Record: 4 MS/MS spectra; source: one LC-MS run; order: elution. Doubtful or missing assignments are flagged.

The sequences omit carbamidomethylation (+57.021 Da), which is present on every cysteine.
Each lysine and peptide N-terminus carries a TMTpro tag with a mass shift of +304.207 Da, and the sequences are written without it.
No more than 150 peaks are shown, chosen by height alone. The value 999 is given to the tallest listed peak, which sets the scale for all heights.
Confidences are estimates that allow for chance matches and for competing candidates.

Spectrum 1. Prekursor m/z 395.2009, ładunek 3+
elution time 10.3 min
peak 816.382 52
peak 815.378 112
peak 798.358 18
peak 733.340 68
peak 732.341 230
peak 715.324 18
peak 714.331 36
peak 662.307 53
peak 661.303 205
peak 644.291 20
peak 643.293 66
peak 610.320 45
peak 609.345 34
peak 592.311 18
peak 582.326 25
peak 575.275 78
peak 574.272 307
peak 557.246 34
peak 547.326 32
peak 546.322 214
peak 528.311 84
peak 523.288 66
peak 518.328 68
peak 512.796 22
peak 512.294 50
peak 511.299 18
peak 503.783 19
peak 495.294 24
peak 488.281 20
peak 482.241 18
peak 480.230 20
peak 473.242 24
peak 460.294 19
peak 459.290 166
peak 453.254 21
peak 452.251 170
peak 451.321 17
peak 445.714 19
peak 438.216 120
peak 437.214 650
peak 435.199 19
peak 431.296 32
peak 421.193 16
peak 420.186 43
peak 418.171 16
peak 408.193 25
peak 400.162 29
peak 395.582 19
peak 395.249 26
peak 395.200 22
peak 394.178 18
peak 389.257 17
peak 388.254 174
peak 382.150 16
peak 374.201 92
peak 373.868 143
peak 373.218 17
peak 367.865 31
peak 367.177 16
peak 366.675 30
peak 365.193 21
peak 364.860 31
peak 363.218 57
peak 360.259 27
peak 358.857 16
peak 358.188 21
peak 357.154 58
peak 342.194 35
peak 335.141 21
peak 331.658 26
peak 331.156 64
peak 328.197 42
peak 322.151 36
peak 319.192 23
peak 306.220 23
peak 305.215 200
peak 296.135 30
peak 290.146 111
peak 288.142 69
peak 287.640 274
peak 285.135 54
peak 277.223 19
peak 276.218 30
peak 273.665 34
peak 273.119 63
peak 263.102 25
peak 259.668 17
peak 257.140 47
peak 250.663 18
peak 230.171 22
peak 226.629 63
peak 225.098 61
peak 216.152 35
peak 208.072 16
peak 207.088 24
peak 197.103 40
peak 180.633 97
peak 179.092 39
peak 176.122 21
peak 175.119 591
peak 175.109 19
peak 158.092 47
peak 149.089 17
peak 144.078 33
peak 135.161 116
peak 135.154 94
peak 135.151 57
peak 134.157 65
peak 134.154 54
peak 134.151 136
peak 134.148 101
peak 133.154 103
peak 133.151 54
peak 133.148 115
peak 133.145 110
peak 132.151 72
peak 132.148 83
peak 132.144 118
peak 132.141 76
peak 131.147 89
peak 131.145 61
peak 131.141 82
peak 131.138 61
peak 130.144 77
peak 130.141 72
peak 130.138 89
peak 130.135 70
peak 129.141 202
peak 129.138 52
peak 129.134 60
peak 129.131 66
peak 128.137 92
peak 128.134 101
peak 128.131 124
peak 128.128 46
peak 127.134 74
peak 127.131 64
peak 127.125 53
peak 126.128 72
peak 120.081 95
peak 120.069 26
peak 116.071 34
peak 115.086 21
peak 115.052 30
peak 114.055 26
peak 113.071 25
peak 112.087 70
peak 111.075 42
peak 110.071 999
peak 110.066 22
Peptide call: M(+15.99)AQDGWR
Match confidence: 70%
Other candidates: other, 30%
Identified fragments: 112.087 Imm-R-NH3, 126.128 reporter ion, 127.125 reporter ion, 127.131 reporter ion, 127.134 reporter ion, 128.128 reporter ion, 128.131 reporter ion, 128.134 reporter ion, 128.137 reporter ion, 129.131 reporter ion, 129.134 reporter ion, 129.138 reporter ion, 129.141 reporter ion, 130.135 reporter ion, 130.138 reporter ion, 130.141 reporter ion, 130.144 reporter ion, 131.138 reporter ion, 131.141 reporter ion, 131.145 reporter ion, 131.147 reporter ion, 132.141 reporter ion, 132.144 reporter ion, 132.148 reporter ion, 132.151 reporter ion, 133.145 reporter ion, 133.148 reporter ion, 133.151 reporter ion, 133.154 reporter ion, 134.148 reporter ion, 134.151 reporter ion, 134.154 reporter ion, 134.157 reporter ion, 135.151 reporter ion, 135.154 reporter ion, 135.161 reporter ion, 158.092 y1-NH3, 175.119 y1, 176.122 y1 isotope, 305.215 cleaved tag, 306.220 cleaved tag isotope, 322.151 y5-H2O 2+, 331.156 y5 2+, 331.658 y5 2+ isotope, 366.675 y6 2+, 367.177 y6 2+ isotope, 373.868 precursor-CH4SO 3+, 374.201 precursor-CH4SO 3+ isotope, 395.200 precursor 3+, 452.251 b1, 453.254 b1 isotope, 459.290 b2-CH4SO, 460.294 b2-CH4SO isotope, 495.294 a2, 523.288 b2, 643.293 y5-H2O, 644.291 y5-H2O isotope, 661.303 y5, 662.307 y5 isotope, 714.331 y6-H2O, 715.324 y6-NH3, 732.341 y6, 733.340 y6 isotope

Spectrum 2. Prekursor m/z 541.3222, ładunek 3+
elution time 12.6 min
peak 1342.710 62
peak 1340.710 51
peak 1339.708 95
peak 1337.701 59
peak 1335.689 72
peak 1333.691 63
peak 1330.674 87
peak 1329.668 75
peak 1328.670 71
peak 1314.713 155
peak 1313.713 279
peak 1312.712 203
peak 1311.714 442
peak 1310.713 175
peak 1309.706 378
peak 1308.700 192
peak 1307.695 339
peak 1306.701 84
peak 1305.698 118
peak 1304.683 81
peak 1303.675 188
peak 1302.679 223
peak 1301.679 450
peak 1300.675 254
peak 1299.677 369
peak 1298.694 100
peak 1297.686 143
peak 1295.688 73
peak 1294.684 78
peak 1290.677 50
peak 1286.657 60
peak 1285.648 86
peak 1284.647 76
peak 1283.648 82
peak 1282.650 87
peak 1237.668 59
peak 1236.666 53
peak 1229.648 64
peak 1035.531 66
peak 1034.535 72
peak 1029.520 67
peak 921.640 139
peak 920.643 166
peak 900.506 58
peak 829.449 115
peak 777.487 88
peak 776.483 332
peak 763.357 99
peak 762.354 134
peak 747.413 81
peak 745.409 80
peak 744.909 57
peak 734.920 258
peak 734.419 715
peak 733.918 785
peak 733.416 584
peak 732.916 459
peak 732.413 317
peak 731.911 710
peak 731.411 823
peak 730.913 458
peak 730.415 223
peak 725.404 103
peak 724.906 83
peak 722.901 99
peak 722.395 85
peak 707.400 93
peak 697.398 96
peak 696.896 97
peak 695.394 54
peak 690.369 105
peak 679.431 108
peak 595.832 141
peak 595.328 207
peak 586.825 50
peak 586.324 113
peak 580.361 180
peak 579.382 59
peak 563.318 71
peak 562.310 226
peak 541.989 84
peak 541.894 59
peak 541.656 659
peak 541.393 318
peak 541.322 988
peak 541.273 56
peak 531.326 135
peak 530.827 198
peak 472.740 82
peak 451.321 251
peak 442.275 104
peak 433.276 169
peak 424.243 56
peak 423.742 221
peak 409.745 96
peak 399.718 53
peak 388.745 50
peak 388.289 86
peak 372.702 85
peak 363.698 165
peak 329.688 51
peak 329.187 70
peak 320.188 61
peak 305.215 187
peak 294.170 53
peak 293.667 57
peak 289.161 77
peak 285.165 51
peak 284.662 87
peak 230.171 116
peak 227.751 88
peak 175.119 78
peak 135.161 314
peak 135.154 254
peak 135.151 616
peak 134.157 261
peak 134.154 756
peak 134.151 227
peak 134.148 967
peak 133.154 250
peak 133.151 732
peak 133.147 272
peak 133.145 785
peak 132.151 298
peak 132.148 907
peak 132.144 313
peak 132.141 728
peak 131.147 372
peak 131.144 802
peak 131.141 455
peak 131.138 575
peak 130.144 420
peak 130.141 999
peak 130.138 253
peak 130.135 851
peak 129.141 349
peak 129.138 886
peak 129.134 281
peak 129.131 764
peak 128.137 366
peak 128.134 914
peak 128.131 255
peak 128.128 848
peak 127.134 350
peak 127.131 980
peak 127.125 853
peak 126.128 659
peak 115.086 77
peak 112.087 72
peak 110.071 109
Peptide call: QEQRPVEK
Match confidence: 99%
PTMs: only the fixed ones
Chemical formula: C58[13C]14H122N16[15N]4O21
Mass error: +0.2 ppm
Cleavages seen: 7 of 7
Protein match: TRAF2 and NCK-interacting protein kinase (TNIK, Q9UKE5)
Location: 508-515
Species: Homo sapiens
Identified fragments: 112.087 Imm-R-NH3, 126.128 reporter ion, 127.125 reporter ion, 127.131 reporter ion, 127.134 reporter ion, 128.128 reporter ion, 128.131 reporter ion, 128.134 reporter ion, 128.137 reporter ion, 129.131 reporter ion, 129.134 reporter ion, 129.138 reporter ion, 129.141 reporter ion, 130.135 reporter ion, 130.138 reporter ion, 130.141 reporter ion, 130.144 reporter ion, 131.138 reporter ion, 131.141 reporter ion, 131.144 reporter ion, 131.147 reporter ion, 132.141 reporter ion, 132.144 reporter ion, 132.148 reporter ion, 132.151 reporter ion, 133.145 reporter ion, 133.147 reporter ion, 133.151 reporter ion, 133.154 reporter ion, 134.148 reporter ion, 134.151 reporter ion, 134.154 reporter ion, 134.157 reporter ion, 135.151 reporter ion, 135.154 reporter ion, 135.161 reporter ion, 305.215 cleaved tag, 388.745 y4 2+, 423.742 b4 2+, 424.243 b4 2+ isotope, 433.276 b1, 451.321 y1, 530.827 y6 2+, 531.326 y6 2+ isotope, 541.322 precursor 3+, 541.656 precursor 3+ isotope, 541.989 precursor 3+ 2nd isotope, 562.310 b2, 563.318 b2 isotope, 580.361 y2, 586.324 b7 2+, 586.825 b7 2+ isotope, 679.431 y3, 690.369 b3, 776.483 y4, 777.487 y4 isotope, 829.449 b4-NH3

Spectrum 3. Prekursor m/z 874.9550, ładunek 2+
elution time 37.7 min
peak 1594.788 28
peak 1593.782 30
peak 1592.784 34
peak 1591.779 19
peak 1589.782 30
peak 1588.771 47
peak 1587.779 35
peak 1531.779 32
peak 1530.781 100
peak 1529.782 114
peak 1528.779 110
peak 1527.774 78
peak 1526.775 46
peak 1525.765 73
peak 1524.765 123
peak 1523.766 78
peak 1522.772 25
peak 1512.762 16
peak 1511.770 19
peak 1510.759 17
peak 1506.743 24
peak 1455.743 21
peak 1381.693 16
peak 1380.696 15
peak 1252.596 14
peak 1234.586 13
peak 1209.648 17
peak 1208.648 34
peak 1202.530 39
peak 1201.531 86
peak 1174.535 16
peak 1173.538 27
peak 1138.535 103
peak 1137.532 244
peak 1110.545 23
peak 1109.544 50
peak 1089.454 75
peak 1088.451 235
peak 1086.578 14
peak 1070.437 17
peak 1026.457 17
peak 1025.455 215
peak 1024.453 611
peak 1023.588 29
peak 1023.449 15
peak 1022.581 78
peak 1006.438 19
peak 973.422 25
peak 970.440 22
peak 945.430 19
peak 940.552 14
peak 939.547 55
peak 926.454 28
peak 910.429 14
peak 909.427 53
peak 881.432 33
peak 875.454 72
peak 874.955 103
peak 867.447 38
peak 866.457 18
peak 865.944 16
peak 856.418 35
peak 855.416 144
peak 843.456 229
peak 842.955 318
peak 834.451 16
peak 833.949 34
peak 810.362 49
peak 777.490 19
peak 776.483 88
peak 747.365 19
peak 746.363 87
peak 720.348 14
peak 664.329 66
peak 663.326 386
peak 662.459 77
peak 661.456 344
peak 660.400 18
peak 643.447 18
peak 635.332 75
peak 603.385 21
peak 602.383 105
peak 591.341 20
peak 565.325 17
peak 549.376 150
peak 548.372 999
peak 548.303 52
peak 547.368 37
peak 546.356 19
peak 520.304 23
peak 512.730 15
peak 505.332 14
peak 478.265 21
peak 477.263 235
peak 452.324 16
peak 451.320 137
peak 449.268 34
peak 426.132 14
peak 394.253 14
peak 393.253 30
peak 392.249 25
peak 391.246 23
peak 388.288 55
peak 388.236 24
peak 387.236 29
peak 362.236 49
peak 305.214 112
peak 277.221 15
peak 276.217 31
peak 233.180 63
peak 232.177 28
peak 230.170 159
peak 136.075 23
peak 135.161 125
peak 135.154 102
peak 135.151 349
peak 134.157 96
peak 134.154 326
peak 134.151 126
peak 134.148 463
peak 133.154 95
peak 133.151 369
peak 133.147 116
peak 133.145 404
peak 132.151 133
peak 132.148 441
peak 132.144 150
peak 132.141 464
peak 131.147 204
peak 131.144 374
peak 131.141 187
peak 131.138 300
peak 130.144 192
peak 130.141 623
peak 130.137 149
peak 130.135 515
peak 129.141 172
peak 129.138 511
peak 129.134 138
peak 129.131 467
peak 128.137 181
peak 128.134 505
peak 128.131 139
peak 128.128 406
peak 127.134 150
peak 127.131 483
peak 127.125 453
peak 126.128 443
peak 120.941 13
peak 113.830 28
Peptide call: GDADM(+15.99)YDLPK
Match confidence: 99%
PTMs: oxidation on M5
Chemical formula: C64[13C]14H123N13[15N]4O25S
Mass error: +0.4 ppm
Cleavages seen: 9 of 9
Protein match: Emerin (EMD, P50402)
Location: 69-78
Species: Homo sapiens
Identified fragments: 126.128 reporter ion, 127.125 reporter ion, 127.131 reporter ion, 127.134 reporter ion, 128.128 reporter ion, 128.131 reporter ion, 128.134 reporter ion, 128.137 reporter ion, 129.131 reporter ion, 129.134 reporter ion, 129.138 reporter ion, 129.141 reporter ion, 130.135 reporter ion, 130.137 reporter ion, 130.141 reporter ion, 130.144 reporter ion, 131.138 reporter ion, 131.141 reporter ion, 131.144 reporter ion, 131.147 reporter ion, 132.141 reporter ion, 132.144 reporter ion, 132.148 reporter ion, 132.151 reporter ion, 133.145 reporter ion, 133.147 reporter ion, 133.151 reporter ion, 133.154 reporter ion, 134.148 reporter ion, 134.151 reporter ion, 134.154 reporter ion, 134.157 reporter ion, 135.151 reporter ion, 135.154 reporter ion, 135.161 reporter ion, 136.075 Imm-Y, 305.214 cleaved tag, 362.236 b1, 426.132 int(DM(+15.99)Y), 449.268 a2, 451.320 y1, 452.324 y1 isotope, 477.263 b2, 478.265 b2 isotope, 520.304 a3, 548.303 b3, 548.372 y2, 549.376 y2 isotope, 635.332 a4, 643.447 y3-H2O, 661.456 y3, 662.459 y3 isotope, 663.326 b4, 664.329 b4 isotope, 746.363 b5-CH4SO, 747.365 b5-CH4SO isotope, 776.483 y4, 777.490 y4 isotope, 810.362 b5, 842.955 precursor-CH4SO 2+, 843.456 precursor-CH4SO 2+ isotope, 865.944 precursor-H2O 2+, 874.955 precursor 2+, 875.454 precursor 2+ isotope, 909.427 b6-CH4SO, 910.429 b6-CH4SO isotope, 939.547 y5, 940.552 y5 isotope, 945.430 a6, 973.422 b6, 1022.581 y6-CH4SO, 1023.588 y6-CH4SO isotope, 1024.453 b7-CH4SO, 1025.455 b7-CH4SO isotope, 1026.457 b7-CH4SO 2nd isotope, 1070.437 b7-H2O, 1086.578 y6, 1088.451 b7, 1089.454 b7 isotope, 1137.532 b8-CH4SO, 1138.535 b8-CH4SO isotope, 1173.538 a8, 1174.535 a8 isotope, 1201.531 b8, 1202.530 b8 isotope, 1208.648 y8-CH4SO, 1209.648 y8-CH4SO isotope, 1234.586 b9-CH4SO

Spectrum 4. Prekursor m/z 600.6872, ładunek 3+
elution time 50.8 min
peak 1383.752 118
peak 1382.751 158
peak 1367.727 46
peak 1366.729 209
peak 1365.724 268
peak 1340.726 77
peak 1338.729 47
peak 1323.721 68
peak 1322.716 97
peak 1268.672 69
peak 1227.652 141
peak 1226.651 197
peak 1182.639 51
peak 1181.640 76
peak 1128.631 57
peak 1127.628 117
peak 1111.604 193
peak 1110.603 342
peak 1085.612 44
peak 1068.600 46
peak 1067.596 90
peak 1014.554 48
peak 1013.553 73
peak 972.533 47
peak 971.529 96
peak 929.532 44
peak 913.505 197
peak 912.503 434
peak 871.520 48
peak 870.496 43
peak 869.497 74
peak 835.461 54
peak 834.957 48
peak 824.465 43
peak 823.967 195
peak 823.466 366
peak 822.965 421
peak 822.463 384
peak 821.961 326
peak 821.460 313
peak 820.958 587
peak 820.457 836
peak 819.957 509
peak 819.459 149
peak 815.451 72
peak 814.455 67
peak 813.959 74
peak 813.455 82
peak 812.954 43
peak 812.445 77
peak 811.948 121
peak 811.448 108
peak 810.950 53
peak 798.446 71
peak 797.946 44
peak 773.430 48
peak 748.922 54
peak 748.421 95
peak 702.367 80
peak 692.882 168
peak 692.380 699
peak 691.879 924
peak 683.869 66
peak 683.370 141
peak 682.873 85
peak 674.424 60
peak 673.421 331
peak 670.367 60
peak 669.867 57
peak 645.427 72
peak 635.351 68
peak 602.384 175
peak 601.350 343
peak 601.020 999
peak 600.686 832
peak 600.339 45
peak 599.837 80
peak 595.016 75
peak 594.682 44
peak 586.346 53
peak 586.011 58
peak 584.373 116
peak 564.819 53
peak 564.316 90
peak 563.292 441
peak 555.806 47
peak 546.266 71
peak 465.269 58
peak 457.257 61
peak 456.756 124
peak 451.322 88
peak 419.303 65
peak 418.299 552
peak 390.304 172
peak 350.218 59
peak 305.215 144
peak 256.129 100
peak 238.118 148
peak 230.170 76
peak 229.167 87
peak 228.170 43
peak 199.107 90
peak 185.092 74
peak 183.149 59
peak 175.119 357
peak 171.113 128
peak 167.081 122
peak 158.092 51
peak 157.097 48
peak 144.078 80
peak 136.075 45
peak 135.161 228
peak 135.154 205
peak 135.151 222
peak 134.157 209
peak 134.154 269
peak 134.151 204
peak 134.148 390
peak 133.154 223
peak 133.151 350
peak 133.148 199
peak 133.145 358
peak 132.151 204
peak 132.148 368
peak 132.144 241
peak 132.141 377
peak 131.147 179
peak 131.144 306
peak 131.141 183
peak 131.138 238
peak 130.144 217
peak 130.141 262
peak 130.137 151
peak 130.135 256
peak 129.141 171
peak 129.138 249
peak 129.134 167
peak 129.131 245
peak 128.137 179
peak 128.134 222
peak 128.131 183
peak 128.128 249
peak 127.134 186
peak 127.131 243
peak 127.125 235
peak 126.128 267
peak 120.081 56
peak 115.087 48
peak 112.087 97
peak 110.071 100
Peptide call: LPSAPTPLRPGFSR
Match confidence: 99%
PTMs: only the fixed ones
Chemical formula: C76[13C]7H135N21[15N]2O21
Mass error: +1.1 ppm
Cleavages seen: 6 of 13
Protein match: Caskin-2 (CASKIN2, Q8WXE0)
Location: 356-369
Species: Homo sapiens
Identified fragments: 112.087 Imm-R-NH3, 120.081 Imm-F, 126.128 reporter ion, 127.125 reporter ion, 127.131 reporter ion, 127.134 reporter ion, 128.128 reporter ion, 128.131 reporter ion, 128.134 reporter ion, 128.137 reporter ion, 129.131 reporter ion, 129.134 reporter ion, 129.138 reporter ion, 129.141 reporter ion, 130.135 reporter ion, 130.137 reporter ion, 130.141 reporter ion, 130.144 reporter ion, 131.138 reporter ion, 131.141 reporter ion, 131.144 reporter ion, 131.147 reporter ion, 132.141 reporter ion, 132.144 reporter ion, 132.148 reporter ion, 132.151 reporter ion, 133.145 reporter ion, 133.148 reporter ion, 133.151 reporter ion, 133.154 reporter ion, 134.148 reporter ion, 134.151 reporter ion, 134.154 reporter ion, 134.157 reporter ion, 135.151 reporter ion, 135.154 reporter ion, 135.161 reporter ion, 157.097 int(PS-CO), 158.092 y1-NH3, 167.081 int(PS-H2O), 171.113 int(PT-CO), 175.119 y1, 185.092 int(PS), 199.107 int(PT), 238.118 int(PSA-H2O), 256.129 int(PSA), 305.215 cleaved tag, 390.304 a1, 418.299 b1, 419.303 b1 isotope, 456.756 y8-NH3 2+, 457.257 y8-NH3 2+ isotope, 465.269 y8 2+, 546.266 y5-NH3, 555.806 y10-NH3 2+, 563.292 y5, 564.316 y10 2+, 564.819 y10 2+ isotope, 584.373 b3-H2O, 594.682 precursor-H2O 3+, 595.016 precursor-NH3 3+, 600.686 precursor 3+, 601.020 precursor 3+ isotope, 601.350 precursor 3+ 2nd isotope, 602.384 b3, 645.427 a4, 673.421 b4, 674.424 b4 isotope, 682.873 y13-H2O 2+, 683.370 y13-NH3 2+, 683.869 y13-NH3 2+ isotope, 691.879 y13 2+, 692.380 y13 2+ isotope, 692.882 y13 2+ 2nd isotope, 702.367 y6-NH3, 815.451 y7-NH3, 871.520 b6, 912.503 y8-NH3, 913.505 y8-NH3 isotope, 929.532 y8, 1013.553 y9-NH3, 1014.554 y9-NH3 isotope, 1110.603 y10-NH3, 1111.604 y10-NH3 isotope, 1127.628 y10, 1128.631 y10 isotope, 1181.640 y11-NH3, 1182.639 y11-NH3 isotope, 1268.672 y12-NH3, 1365.724 y13-NH3, 1366.729 y13-NH3 isotope, 1367.727 y13-NH3 2nd isotope, 1382.751 y13, 1383.752 y13 isotope

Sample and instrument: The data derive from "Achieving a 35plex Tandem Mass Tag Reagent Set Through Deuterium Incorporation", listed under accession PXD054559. The sample was sourced from Homo sapiens. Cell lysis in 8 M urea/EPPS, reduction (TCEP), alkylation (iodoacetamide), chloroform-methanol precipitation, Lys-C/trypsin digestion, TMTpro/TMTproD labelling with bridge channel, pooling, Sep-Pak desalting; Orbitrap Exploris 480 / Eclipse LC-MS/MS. Conditions of this sample: material: cells. The sample was digested using trypsin. Peptides were fragmented with HCD.